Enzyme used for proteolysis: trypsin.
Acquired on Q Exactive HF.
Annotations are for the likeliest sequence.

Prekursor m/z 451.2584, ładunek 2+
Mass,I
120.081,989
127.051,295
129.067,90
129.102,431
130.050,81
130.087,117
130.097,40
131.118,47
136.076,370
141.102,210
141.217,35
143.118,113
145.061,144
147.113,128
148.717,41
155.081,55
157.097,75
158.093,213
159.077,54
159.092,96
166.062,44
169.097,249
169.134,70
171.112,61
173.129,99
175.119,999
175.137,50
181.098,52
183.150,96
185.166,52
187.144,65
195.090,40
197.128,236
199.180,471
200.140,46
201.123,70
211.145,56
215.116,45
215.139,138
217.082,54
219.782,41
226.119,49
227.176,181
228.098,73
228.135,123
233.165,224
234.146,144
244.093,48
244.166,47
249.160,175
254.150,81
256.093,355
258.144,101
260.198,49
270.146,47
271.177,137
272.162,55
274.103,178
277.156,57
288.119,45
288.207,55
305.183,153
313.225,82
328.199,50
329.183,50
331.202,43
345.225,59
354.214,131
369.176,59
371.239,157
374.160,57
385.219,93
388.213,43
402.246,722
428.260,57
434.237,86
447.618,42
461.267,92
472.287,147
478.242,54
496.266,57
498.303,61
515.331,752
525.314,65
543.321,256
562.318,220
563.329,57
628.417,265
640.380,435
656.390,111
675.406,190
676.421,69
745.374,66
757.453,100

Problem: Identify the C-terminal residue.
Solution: Arginine, R.

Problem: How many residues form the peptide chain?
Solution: The peptide is 9 residues long.

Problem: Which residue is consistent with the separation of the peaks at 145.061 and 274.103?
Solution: The residue matching the gap of 129.042 is glutamate (E), residue mass 129.043.

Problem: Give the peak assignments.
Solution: 175.119 y1 | 515.331 y5 | 402.246 y4 | 256.093 b3-H2O | 127.051 b2-H2O | 628.417 y6 | 158.093 y1-NH3 | 274.103 b3 | 145.061 b2 | 271.177 y2-NH3 | 228.135 int LGG | 757.453 y7 | 385.219 y4-NH3 | 498.303 y5-NH3 | 345.225 y3 | 369.176 b4-H2O | 328.199 y3-NH3

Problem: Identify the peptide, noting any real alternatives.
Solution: GSEILGGIR
Certainty: high

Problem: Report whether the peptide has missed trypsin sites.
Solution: None present.